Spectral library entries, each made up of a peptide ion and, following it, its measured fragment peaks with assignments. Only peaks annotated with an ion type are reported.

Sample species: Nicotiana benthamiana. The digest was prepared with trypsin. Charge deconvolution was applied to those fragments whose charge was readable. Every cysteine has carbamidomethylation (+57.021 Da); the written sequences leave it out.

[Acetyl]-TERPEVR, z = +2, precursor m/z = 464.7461
'102.055' '4' (Imm-E)
'112.087' '6' (Imm-R-NH3)
'116.071' '7' (a1)
'157.108' '2' (y1-H2O)
'158.092' '6' (y1-NH3)
'175.119' '26' (y1)
'245.113' '2' (a2)
'255.097' '3' (b2-H2O)
'257.160' '2' (y2-NH3)
'274.187' '46' (y2)
'403.230' '2' (y3)
'429.209' '3' (b3)
'483.254' '2' (y4-NH3)
'500.282' '26' (y4)
'627.309' '5' (a5)
'637.294' '2' (b5-H2O)
'639.357' '8' (y5-NH3)
'655.304' '22' (b5)
'656.383' '11' (y5)
'726.378' '2' (a6)
'736.361' '3' (b6-H2O)
'754.373' '4' (b6)
'768.400' '3' (y6-NH3)
'785.426' '10' (y6)
'928.484' '100' (precursor)
Reliability: 85%

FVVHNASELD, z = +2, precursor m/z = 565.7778
'102.055' '26' (Imm-E)
'110.072' '29' (Imm-H)
'116.034' '6' (y1-H2O)
'120.081' '66' (Imm-F)
'134.045' '50' (y1)
'159.076' '4' (int(AS))
'199.071' '7' (int(SE-H2O))
'209.139' '4' (int(VH-CO))
'215.139' '29' (int(EL-CO))
'217.082' '8' (int(SE))
'219.149' '36' (a2)
'225.123' '9' (int(EL-H2O))
'237.134' '7' (int(VH))
'243.134' '14' (int(EL))
'247.129' '47' (y2)
'247.144' '12' (b2)
'252.109' '12' (int(HN))
'273.119' '18' (int(NAS))
'323.146' '8' (int(HNA))
'351.178' '9' (int(VHN))
'422.214' '12' (int(VHNA))
'433.711' '5' (b8-H2O++)
'455.276' '9' (a4)
'483.271' '20' (b4)
'597.314' '26' (b5)
'640.356' '6' (a6)
'651.326' '4' (b6-NH3)
'668.351' '46' (b6)
'737.373' '34' (b7-H2O)
'755.383' '27' (b7)
'856.431' '11' (a8)
'866.416' '68' (b8-H2O)
'884.426' '100' (b8)
'997.510' '4' (b9)
Reliability: 99%